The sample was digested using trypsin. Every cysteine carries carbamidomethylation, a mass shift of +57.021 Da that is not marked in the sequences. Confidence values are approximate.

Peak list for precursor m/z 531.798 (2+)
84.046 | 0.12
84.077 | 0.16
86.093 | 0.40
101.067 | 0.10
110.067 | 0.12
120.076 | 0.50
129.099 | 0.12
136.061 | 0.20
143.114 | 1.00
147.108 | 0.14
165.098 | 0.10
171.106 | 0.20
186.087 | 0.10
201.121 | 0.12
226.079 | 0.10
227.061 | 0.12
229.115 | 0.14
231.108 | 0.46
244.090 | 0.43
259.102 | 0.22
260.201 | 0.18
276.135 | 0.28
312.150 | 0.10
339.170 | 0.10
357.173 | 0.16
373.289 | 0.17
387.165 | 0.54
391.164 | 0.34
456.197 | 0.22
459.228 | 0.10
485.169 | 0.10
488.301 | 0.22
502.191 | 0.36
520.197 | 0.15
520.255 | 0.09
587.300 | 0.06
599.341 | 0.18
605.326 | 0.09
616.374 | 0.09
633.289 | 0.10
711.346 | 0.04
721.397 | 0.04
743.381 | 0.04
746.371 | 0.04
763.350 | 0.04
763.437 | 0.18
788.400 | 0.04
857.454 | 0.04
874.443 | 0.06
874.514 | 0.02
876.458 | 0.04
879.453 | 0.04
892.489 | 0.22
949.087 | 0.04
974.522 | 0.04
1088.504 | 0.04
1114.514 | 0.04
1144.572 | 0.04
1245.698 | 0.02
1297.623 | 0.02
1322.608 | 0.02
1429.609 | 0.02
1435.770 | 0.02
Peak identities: [(147.108, "y1"), (260.201, "y2"), (373.289, "y3"), (488.301, "y4"), (616.374, "y5"), (763.437, "y6"), (892.489, "y7"), (171.106, "b2"), (599.341, "y5-17"), (874.443, "y7-18"), (974.522, "y8-17"), (143.114, "a2"), (391.164, "FQD internal"), (84.046, "immonium E-18")]
Candidate peptides:
1. AVEFQDILK	99%
Modifications: none; Elemental formula: C49H79N11O15; Theoretical neutral mass: 1061.5757 Da; Explained intensity: 33%; Bonds covered: 7 of 8; Neutral mass: 1061.581 Da; Residues the ladder does not order: A1-V2